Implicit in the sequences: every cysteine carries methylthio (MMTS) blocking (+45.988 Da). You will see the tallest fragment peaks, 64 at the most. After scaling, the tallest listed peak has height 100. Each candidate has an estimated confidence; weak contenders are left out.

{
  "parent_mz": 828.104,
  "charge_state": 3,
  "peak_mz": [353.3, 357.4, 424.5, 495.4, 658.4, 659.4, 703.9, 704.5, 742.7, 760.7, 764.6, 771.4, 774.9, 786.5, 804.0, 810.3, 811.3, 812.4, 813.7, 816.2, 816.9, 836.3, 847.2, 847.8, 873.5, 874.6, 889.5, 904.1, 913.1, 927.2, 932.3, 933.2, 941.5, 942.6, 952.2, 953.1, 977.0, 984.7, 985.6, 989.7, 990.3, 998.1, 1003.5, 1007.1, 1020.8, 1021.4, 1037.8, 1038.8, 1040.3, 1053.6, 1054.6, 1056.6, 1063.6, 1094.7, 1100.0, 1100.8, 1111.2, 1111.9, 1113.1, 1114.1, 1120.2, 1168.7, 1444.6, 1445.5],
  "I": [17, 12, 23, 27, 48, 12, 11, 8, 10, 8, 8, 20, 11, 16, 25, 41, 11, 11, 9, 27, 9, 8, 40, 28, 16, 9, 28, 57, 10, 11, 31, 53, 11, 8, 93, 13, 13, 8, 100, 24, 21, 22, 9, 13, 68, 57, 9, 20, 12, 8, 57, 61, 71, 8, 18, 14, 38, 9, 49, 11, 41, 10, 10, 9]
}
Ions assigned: y3 357.4 | y6 658.4 | y7 786.5 | y8 873.5 | y9 1020.8 | y12++ 703.9 | y13++ 760.7 | y14++ 804.0 | y15++ 847.2 | y16++ 904.1 | y17++ 985.6 | y18++ 1021.4 | y19++ 1056.6 | y20++ 1113.1 | y20+++ 742.7 | b16++ 913.1 | b17++ 941.5 | b18++ 1007.1 | b19++ 1063.6 | b20++ 1120.2 | y9-NH3 1003.5 | b7-H2O 771.4 | b18-H2O++ 998.1 | b19-H2O++ 1054.6 | b20-H2O++ 1111.2 | y6 13C 659.4 | y8 13C 874.6
Ranking:
- EQLAAYISSLKEEFSQGMILPK, probability 99%
Molecular formula: C112H180N26O35S
Theoretical neutral mass: 2481.2825 Da
Bonds covered: 17 of 21
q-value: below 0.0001
Measured neutral mass: 2481.290 Da
Order not shown by the fragments: E1-Q2, K11-E13, P21-K22

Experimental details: The specimen is from Bemisia tabaci. Experimental condition: material: whole adult insects; medium: cotton seedlings. Proteins were proteolysed with trypsin. The instrument in this experiment was LTQ Orbitrap Velos. Fragment m/z values are accurate only to about 0.5.